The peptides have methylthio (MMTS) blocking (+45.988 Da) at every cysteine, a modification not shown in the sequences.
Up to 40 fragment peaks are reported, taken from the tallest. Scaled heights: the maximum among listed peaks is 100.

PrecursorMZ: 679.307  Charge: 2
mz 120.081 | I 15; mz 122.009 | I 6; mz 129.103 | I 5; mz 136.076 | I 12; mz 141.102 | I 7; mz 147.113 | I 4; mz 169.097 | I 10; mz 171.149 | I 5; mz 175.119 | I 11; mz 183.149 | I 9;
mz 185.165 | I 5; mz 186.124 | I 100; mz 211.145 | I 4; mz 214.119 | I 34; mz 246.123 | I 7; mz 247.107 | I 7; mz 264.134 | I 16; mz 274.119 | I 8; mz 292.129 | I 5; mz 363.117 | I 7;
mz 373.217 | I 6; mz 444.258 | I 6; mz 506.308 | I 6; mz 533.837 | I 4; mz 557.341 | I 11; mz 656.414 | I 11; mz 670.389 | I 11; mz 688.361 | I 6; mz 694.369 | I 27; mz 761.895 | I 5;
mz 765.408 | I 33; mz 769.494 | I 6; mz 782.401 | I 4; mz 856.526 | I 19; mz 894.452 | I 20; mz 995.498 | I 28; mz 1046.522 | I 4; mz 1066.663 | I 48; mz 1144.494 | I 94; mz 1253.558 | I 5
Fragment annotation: 120.081 (imm F), 175.119 (y1), 186.124 (a2), 214.119 (b2), 363.117 (b3), 506.308 (y4), 694.369 (y6), 765.408 (y7), 894.452 (y8), 995.498 (y9), 1144.494 (y10)
Likeliest peptide: NVCTEAGMFAIR
Estimated probability: 99%
Modified residues: only the fixed ones; Formula: C56H92N16O17S3; Calculated mass: 1356.5988 Da; Matched intensity: 60%; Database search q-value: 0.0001; Protein's organism: Rattus norvegicus; Order taken from the database: N1-V2, G7-M8, F9-I11
Further peaks fit a co-eluting peptide: QYPISLVLAPTR (2+), giving 292.129 (b2), 373.217 (y3), 444.258 (y4), 557.341 (y5), 656.414 (y6), 769.494 (y7), 856.526 (y8), 1066.663 (y10)

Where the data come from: The sample material stems from Rattus norvegicus. The sample: strain: BXH6 recombinant inbred; material: liver; genotype: Tuft1 nonsense mutant. Enzymatic digestion was performed using trypsin. Data were collected with HCD fragmentation on Orbitrap Exploris 480.